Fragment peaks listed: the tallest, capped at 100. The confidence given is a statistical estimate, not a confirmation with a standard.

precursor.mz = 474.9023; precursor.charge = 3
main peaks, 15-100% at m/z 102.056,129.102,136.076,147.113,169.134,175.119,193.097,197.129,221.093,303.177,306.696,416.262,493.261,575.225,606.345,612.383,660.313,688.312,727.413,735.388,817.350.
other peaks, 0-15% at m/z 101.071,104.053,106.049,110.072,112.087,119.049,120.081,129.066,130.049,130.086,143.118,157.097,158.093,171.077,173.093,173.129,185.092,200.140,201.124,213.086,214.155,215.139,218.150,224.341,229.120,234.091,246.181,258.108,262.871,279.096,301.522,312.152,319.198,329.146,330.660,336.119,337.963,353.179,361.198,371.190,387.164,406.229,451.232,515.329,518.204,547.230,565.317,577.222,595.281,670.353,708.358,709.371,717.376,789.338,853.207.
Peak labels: 102.056 = immonium E; 104.053 = immonium M; 112.087 = immonium R-NH3; 129.102 = y1-H2O+; 130.086 = y1-NH3+; 147.113 = y1+; 200.140 = y2-H2O+; 201.124 = y2-NH3+; 218.150 = y2+; 319.198 = y3+; 387.164 = b3+; 406.229 = y4+; 493.261 = y5+; 518.204 = b4+; 547.230 = a5+; 575.225 = b5+; 606.345 = y6+; 660.313 = a6+; 688.312 = b6+; 717.376 = y7-H2O+; 735.388 = y7+; 817.350 = b7+
Proposed sequence: DRDMGIELSSTAK
How sure: near certain, 99%
Close rivals: -
Chemical formula: C57H99N17O23S
Calculated mass: 1421.6820 Da
Matched intensity: 35%
Bonds covered: 10 of 12
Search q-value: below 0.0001
From protein: ATP-dependent Clp protease ATP-binding subunit (OGH68_20580, A0ABY6ICN5)
Protein positions: 741-753
Measured neutral mass: 1421.685 Da

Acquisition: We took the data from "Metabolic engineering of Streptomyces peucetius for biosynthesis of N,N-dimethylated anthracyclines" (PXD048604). Derived from Streptomyces peucetius subsp. caesius. Protease: trypsin. The instrument was Q Exactive HF, and the fragmentation method was HCD.